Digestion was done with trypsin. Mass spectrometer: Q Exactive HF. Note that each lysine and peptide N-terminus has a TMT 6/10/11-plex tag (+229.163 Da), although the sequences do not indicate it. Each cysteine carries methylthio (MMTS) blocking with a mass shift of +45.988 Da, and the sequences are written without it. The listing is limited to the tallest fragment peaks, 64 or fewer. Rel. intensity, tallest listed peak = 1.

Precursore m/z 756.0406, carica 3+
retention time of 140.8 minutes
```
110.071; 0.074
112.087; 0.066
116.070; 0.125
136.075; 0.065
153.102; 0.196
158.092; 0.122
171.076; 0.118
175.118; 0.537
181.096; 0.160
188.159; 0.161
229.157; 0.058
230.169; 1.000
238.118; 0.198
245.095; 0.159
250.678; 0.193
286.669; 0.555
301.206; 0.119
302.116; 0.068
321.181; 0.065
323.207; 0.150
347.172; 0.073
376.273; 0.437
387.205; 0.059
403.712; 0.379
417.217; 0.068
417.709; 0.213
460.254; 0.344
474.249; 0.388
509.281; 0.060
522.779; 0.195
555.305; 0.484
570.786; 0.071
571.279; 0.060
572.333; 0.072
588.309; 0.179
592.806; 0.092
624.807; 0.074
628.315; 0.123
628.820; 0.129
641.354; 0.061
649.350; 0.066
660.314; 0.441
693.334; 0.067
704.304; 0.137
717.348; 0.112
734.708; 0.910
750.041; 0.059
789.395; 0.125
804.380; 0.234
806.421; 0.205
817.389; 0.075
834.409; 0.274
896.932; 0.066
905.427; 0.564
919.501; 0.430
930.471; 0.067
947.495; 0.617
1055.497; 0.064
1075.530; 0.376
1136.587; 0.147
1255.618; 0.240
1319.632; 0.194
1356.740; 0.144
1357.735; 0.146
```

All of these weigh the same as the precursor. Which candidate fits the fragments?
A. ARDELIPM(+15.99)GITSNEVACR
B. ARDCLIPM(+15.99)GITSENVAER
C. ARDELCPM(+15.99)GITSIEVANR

Answer: B, ARDCLIPM(+15.99)GITSENVAER.

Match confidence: 0.99
Peak annotations:
intact tag 230.169
precursor-CH4SO+++ 734.708
b6 947.495
y8 905.427
b3++ 286.669
y1 175.118
b3-NH3 555.305
y12++ 660.314
a6 919.501
b6++ 474.249
y10 1075.530
b5 834.409
y12-CH4SO 1255.618
y7 804.380
b5++ 417.709
a5 806.421
b7++ 522.779
y12 1319.632
y5 588.309
PM(+15.99) internal 245.095
b4-NH3 704.304
y12-CH4SO++ M+1 628.820
y12-CH4SO++ 628.315
y1-NH3 158.092
b1 301.206
y6 717.348
b5-NH3 817.389
b9++ 624.807
b3 572.333
PM(+15.99)G internal 302.116
b6-NH3 930.471
immonium R-NH3 112.087
b14++ 896.932
y5-NH3 571.279
precursor-H2O+++ 750.041
b2++ 229.157